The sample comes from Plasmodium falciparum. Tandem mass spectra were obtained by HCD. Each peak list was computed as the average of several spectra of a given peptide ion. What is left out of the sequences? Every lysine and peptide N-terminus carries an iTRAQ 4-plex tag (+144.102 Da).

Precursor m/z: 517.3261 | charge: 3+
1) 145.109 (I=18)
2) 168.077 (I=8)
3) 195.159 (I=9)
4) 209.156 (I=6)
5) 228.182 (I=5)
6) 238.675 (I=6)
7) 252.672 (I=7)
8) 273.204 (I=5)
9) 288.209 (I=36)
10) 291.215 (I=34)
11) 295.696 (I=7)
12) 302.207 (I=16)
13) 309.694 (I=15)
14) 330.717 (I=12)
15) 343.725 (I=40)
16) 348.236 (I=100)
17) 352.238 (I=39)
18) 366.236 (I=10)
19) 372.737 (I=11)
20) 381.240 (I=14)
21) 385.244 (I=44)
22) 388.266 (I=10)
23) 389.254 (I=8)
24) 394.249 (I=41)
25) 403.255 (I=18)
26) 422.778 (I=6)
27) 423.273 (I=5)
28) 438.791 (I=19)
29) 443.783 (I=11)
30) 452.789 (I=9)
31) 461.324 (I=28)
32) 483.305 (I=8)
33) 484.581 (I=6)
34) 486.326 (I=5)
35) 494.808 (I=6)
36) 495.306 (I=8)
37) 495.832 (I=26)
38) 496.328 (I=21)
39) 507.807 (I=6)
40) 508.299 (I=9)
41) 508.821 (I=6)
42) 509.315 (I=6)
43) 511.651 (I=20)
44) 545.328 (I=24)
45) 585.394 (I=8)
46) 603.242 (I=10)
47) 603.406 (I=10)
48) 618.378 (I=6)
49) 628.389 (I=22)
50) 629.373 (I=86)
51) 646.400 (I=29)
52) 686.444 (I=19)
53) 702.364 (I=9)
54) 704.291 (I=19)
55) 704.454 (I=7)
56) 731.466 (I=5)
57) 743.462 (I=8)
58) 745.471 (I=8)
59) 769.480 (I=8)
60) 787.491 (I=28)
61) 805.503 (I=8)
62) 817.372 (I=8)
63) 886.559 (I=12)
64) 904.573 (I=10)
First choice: KSVTTVQGLGK
How sure: 99%
Chemical formula: C60[13C]9H124N17[15N]3O19; Theoretical neutral mass: 1548.9565 Da; Matched intensity: 57%; Cleavages seen: 9 of 10
Fragment matches: 291.215 = y(1), 348.236 = y(2), 461.324 = y(3), 646.400 = y(5), 745.471 = y(6), 209.156 = b(1)²⁺, 252.672 = b(2)²⁺, 603.406 = b(3), 302.207 = b(3)²⁺, 704.454 = b(4), 805.503 = b(5), 403.255 = b(5)²⁺, 904.573 = b(6), 452.789 = b(6)²⁺, 545.328 = b(8)²⁺, 273.204 = y(1)-H2O, 629.373 = y(5)-NH3, 486.326 = b(2)-H2O, 585.394 = b(3)-H2O, 686.444 = b(4)-H2O, 343.725 = b(4)-H2O²⁺, 787.491 = b(5)-H2O, 394.249 = b(5)-H2O²⁺, 886.559 = b(6)-H2O, 443.783 = b(6)-H2O²⁺, 511.651 = precursor-NH3³⁺, 145.109 = tag ion